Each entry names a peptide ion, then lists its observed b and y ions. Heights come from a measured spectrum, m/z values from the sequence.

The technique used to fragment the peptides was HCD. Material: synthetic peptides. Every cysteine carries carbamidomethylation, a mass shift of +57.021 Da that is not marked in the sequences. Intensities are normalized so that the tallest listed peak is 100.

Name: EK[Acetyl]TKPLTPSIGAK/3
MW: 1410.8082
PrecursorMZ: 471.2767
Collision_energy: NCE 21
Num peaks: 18
275.171 3 y3
286.674 69 y6++
300.155 4 b2
337.198 8 y7++
370.221 4 b6++
388.255 3 y4
420.745 8 b7++
442.266 7 y9++
475.287 7 y5
506.314 6 y10++
556.837 16 y11++
572.340 100 y6
641.890 3 y12++
673.388 12 y7
739.435 2 b6
786.472 1 y8
840.483 5 b7
883.525 5 y9

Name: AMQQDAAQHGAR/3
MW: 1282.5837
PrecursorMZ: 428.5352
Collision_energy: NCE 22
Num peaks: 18
175.119 1 y1
203.085 25 b2
220.622 3 y4++
284.651 1 y5++
303.178 5 y3
320.170 9 y6++
331.143 8 b3
355.688 16 y7++
413.202 28 y8++
440.236 9 y4
477.231 51 y9++
541.260 100 y10++
568.295 4 y5
574.229 1 b5
606.781 9 y11++
639.332 3 y6
710.369 3 y7
825.396 5 y8

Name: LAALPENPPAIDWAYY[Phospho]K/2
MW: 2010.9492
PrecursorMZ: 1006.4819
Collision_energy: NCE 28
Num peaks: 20
147.113 1 y1
185.128 26 b2
256.166 100 b3
369.250 14 b4
390.142 11 y2
553.206 12 y3
595.345 3 b6
624.243 11 y4
652.292 20 y10++
709.388 6 b7
810.322 19 y5
822.361 60 y13++
878.903 9 y14++
925.349 13 y6
1038.433 7 y7
1109.470 8 y8
1206.523 27 y9
1303.576 80 y10
1417.619 8 y11
1643.714 45 y13

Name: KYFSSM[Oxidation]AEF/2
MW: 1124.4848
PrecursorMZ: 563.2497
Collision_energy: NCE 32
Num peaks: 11
166.086 100 y1
292.166 5 b2
295.129 3 y2
380.670 3 b6++
416.189 2 b7++
439.234 12 b3
526.266 9 b4
613.298 15 b5
760.333 37 b6
831.371 51 b7
960.413 31 b8

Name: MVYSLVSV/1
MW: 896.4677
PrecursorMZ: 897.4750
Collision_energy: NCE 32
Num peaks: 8
205.118 22 y2
231.116 100 b2
304.187 5 y3
394.180 48 b3
481.212 63 b4
594.296 32 b5
693.364 8 b6
780.396 3 b7

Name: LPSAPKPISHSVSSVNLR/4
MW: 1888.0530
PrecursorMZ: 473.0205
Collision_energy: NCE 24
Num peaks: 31
175.119 3 y1
211.144 5 b2
288.203 3 y2
297.684 2 b6++
338.193 2 y6++
369.213 2 b4
372.545 3 b11+++
402.246 13 y3
405.568 3 b12+++
432.574 5 y12+++
434.579 2 b13+++
499.773 2 y9++
501.314 5 y4
507.623 3 y14+++
514.798 2 b10++
531.302 3 y15+++
543.289 23 y10++
558.314 8 b11++
560.313 30 y16+++
572.321 7 b17+++
588.346 8 y5
592.664 100 y17+++
594.361 5 b6
599.831 3 y11++
607.848 3 b12++
648.357 13 y12++
675.378 25 y6
694.880 3 b14++
760.931 3 y14++
774.447 3 y7
861.479 3 y8

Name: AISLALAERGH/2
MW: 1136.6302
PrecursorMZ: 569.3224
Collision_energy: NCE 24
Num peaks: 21
156.077 12 y1
185.128 27 b2
213.098 8 y2
272.160 34 b3
341.685 2 y6++
369.199 11 y3
377.204 7 y7++
385.245 14 b4
433.746 19 y8++
456.282 30 b5
477.262 100 y9++
498.242 27 y4
533.804 8 y10++
640.403 4 b7
682.363 62 y6
753.400 61 y7
769.445 1 b8
866.484 11 y8
925.547 5 b9
953.516 41 y9
982.568 9 b10

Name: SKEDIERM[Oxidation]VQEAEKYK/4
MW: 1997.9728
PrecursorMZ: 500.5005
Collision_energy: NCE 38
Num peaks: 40
147.113 57 y1
173.092 14 b3++
216.134 67 b2
219.639 3 y3++
230.606 5 b4++
284.160 3 y4++
286.815 3 b7+++
287.148 2 b5++
310.176 100 y2
319.679 21 y5++
332.178 2 y8+++
335.827 4 b8+++
345.177 26 b3
351.669 2 b6++
384.200 2 y6++
429.719 27 b7++
438.271 46 y3
460.204 41 b4
476.238 3 y11+++
497.764 5 y8++
503.237 46 b8++
513.933 2 y12+++
552.275 7 y13+++
552.771 26 b9++
567.314 42 y4
573.288 9 b5
595.289 3 y14+++
616.801 13 b10++
638.351 56 y5
649.332 10 y10++
681.322 6 b11++
702.330 2 b6
713.853 7 y11++
767.393 32 y6
770.395 5 y12++
827.909 2 y13++
858.432 4 b7
895.452 6 y7
1005.467 2 b8
1104.535 3 b9

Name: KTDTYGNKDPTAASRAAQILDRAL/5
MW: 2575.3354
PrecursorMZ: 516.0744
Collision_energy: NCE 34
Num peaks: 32
132.102 29 y1
173.092 2 b3++
203.139 3 y2
230.150 3 b2
294.179 6 y5++
345.177 5 b3
359.240 22 y3
446.225 14 b4
454.727 1 b8++
474.267 100 y4
486.279 4 y14+++
512.241 49 b9++
559.945 2 b16+++
560.767 6 b10++
583.624 18 b17+++
587.351 78 y5
607.354 15 y11++
609.288 4 b5
611.291 13 b11++
626.310 33 b18+++
642.873 34 y12++
646.810 7 b12++
678.391 39 y13++
700.435 14 y6
728.915 2 y14++
777.442 9 y15++
780.352 3 b7
834.955 2 y16++
874.932 7 b17++
908.447 4 b8
938.961 10 b18++
1023.474 6 b9